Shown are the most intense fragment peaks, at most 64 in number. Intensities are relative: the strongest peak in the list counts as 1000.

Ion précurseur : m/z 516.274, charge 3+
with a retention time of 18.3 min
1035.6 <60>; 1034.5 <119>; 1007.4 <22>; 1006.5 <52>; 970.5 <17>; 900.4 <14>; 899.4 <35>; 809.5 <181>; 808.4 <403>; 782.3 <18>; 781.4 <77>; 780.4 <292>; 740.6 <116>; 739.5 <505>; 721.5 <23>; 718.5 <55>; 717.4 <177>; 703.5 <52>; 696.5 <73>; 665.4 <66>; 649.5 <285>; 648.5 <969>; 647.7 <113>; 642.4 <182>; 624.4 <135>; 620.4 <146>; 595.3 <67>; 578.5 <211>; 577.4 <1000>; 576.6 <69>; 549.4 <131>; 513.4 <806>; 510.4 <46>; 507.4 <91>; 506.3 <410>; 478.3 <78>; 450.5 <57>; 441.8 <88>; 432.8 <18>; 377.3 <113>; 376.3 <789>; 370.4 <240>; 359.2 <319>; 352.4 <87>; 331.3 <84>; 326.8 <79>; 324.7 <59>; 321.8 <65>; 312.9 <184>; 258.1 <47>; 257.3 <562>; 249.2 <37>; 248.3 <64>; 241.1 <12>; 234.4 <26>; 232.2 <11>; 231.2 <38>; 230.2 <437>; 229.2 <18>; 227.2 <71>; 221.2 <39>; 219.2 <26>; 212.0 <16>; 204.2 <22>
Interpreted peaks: 577.4 b3, 648.5 b4, 513.4 y2, 376.3 y1, 257.3 y2^2, 739.5 y4, 506.3 b2, 808.4 b5, 359.2 b1, 649.5 b4+i, 370.4 y4^2, 578.5 b3+i, 642.4 y3, 809.5 b5+i, 620.4 a4, 624.4 y3-18, 549.4 a3, 1034.5 b7, 740.6 y4+i, 377.3 y1+i, 507.4 b2+i, 331.3 a1, 478.3 a2, 321.8 y3^2, 1035.6 b7+i, 450.5 y5^2, 899.4 y5, 721.5 y4-18, 970.5 y6, 900.4 y5+i
Leading candidate: [TMT6plex]-EFAAC[Carbamidomethyl]PEHK[TMT6plex] (confidence 99%)
Chemical formula: C63[13C]8H109N15[15N]2O19S | Calculated monoisotopic mass: 1545.8015 Da | Intensity explained: 76% | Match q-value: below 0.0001 | Protein: Caspase-1 (Casp1, P29452) | Position in protein: 216-224 | Protein's organism: Mus musculus | Neutral mass: 1545.800 Da

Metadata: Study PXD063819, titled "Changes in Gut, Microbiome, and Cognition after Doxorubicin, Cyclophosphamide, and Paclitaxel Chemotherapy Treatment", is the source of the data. The material is from Mus musculus. Protein cleavage by trypsin. Measurements were performed with Orbitrap Eclipse as the instrument. Fragment m/z values are accurate only to about 0.5.